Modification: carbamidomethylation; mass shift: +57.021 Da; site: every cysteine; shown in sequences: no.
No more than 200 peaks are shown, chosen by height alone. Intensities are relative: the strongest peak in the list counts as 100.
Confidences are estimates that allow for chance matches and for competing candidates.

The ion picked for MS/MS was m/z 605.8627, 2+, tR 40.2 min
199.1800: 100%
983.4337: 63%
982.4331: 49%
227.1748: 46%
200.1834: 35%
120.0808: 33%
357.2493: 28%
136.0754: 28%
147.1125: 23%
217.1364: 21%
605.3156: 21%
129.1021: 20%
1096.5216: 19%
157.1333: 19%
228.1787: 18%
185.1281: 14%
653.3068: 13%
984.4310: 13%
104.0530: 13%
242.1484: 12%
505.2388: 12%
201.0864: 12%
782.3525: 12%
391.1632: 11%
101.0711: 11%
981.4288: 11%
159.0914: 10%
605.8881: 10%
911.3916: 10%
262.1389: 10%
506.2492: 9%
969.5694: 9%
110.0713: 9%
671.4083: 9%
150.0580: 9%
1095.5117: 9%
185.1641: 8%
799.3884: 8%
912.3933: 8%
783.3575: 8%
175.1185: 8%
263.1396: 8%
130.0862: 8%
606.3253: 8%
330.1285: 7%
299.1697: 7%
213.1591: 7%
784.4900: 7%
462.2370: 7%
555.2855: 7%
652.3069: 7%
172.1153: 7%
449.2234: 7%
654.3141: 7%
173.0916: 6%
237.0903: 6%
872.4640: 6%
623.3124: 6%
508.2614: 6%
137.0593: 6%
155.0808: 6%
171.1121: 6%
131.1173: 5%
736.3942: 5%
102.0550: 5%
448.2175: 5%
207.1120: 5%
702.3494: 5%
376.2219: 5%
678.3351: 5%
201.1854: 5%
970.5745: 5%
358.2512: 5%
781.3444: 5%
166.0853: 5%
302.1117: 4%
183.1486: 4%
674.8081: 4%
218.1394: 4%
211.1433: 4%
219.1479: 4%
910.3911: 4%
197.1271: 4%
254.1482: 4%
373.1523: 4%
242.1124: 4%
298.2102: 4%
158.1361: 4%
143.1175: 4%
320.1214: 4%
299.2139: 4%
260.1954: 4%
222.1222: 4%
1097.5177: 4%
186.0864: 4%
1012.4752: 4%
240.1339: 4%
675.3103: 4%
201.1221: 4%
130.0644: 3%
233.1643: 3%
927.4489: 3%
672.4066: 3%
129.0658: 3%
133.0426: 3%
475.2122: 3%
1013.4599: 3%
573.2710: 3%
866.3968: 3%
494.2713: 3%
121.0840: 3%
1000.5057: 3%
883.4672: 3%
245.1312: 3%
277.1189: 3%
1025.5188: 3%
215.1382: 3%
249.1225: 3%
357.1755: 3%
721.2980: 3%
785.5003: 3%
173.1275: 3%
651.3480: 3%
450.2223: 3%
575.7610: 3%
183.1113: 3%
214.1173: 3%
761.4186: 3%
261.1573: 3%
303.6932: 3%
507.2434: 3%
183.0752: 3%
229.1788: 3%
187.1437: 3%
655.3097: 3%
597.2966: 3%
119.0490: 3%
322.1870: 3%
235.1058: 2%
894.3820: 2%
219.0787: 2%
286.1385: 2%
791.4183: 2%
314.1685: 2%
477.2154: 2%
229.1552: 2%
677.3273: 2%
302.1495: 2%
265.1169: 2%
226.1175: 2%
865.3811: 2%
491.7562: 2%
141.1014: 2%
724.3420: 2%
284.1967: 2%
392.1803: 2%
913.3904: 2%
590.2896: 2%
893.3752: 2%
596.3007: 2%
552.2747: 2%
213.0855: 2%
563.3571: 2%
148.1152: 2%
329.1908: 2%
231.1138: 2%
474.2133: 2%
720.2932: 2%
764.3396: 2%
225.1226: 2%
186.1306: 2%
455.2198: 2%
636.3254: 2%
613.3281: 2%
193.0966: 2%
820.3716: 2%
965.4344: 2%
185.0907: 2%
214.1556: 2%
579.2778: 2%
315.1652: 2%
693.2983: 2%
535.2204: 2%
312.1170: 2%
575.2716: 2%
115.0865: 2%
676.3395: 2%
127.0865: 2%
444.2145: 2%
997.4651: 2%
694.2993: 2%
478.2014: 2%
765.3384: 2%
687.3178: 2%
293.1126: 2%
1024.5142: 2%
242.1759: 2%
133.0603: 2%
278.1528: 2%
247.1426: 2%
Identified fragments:
147.1125	y1
260.1954	y2
357.2493	y3
671.4083	y6
784.4900	y7
969.5694	y9
129.0658	b2
242.1484	b3
299.1697	b4
129.1021	y1-H2O
130.0862	y1-NH3
101.0711	a2
214.1556	a3
148.1152	y1 iso1
358.2512	y3 iso1
672.4066	y6 iso1
785.5003	y7 iso1
970.5745	y9 iso1
Putative peptide: GALGQLSNIPLK
Certainty: fairly high
PTMs: none; Chemical formula: C54H95N15O16; Monoisotopic mass: 1209.7081 Da; Precursor mass error: +2.2 ppm; Intensity explained: 12%

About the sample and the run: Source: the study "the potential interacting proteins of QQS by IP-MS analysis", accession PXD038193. Organism(s): Arabidopsis thaliana. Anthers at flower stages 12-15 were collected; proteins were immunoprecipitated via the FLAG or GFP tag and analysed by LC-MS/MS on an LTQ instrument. Sample conditions: material: anthers; time: flower stage 12-15; genotype: QQS overexpression (35S:QQS-Flag); extract: anti-FLAG immunoprecipitation. Protease for the digest: trypsin. MS instrument: LTQ | fragmentation: HCD.